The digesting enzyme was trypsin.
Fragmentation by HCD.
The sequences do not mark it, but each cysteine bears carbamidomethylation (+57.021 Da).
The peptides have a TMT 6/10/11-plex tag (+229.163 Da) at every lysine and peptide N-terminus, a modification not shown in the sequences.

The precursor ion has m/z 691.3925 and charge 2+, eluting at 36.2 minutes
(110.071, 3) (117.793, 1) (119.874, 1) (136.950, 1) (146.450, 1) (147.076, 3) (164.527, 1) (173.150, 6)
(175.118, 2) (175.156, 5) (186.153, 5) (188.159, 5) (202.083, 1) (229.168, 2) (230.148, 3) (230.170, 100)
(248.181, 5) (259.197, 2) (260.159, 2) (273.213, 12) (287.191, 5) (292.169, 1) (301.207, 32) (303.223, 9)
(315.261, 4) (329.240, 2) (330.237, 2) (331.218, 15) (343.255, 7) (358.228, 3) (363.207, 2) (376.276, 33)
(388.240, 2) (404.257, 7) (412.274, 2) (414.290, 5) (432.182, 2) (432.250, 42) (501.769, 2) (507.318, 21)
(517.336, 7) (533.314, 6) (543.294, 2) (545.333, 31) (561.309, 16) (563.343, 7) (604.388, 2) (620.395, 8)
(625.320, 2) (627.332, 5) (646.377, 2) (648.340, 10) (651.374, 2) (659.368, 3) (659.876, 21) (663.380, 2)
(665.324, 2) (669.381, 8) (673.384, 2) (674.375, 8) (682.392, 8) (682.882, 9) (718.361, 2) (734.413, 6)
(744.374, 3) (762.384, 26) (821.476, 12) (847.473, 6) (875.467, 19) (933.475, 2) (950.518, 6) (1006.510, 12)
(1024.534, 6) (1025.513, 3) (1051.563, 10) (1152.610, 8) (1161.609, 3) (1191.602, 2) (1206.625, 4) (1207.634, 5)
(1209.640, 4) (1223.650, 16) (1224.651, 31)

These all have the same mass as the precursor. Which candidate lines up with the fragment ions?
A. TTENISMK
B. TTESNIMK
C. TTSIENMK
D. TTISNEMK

Final answer: B, TTESNIMK. Tally of matched b and y ions: 9 for A, 12 for B, 8 for C and 7 for D.

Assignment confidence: 99%
Annotated peaks: whole tag = 230.170 | a1 = 303.223 | b1 = 331.218 | y1 = 376.276 | y2 = 507.318 | a3 = 533.314 | b3-H2O = 543.294 | b3 = 561.309 | y3 = 620.395 | b4 = 648.340 | precursor-H2O²⁺ = 682.392 | precursor-NH3²⁺ = 682.882 | b5-H2O = 744.374 | b5 = 762.384 | y5 = 821.476 | a6 = 847.473 | b6 = 875.467 | y6 = 950.518 | b7 = 1006.510 | y7 = 1051.563